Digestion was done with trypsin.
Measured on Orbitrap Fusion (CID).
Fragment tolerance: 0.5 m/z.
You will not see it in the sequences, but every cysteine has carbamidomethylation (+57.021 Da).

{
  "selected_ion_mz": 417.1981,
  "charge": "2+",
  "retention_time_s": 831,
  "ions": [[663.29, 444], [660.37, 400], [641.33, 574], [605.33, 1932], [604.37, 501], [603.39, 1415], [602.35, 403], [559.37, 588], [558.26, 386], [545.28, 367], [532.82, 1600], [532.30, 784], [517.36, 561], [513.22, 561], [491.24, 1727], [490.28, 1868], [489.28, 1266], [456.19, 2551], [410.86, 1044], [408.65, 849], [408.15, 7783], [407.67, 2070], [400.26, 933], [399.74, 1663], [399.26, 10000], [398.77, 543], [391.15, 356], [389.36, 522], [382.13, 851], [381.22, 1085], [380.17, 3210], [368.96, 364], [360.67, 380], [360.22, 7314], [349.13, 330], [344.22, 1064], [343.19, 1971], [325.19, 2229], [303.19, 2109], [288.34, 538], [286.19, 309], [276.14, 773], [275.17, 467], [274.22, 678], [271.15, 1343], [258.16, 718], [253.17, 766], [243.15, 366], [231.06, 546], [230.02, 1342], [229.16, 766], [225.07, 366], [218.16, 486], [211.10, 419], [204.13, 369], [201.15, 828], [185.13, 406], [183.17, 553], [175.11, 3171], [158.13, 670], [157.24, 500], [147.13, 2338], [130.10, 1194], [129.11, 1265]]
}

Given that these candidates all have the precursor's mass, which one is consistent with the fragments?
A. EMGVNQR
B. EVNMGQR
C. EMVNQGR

Choose B, EVNMGQR. Matched fragment ions of the b and y series: 3 for A, 7 for B and 3 for C.

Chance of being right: 98%
Explained peaks: p-H2O^2+ 408.15; y3 360.22; y1 175.11; b4-H2O 456.19; b3-H2O 325.19; y2 303.19; b3 343.19; y5 605.33; y4 491.24; a2 201.15; b2 229.16; y1-NH3 158.13; b6-H2O 641.33; b5-H2O 513.22; b2-H2O 211.10; y2-NH3 286.19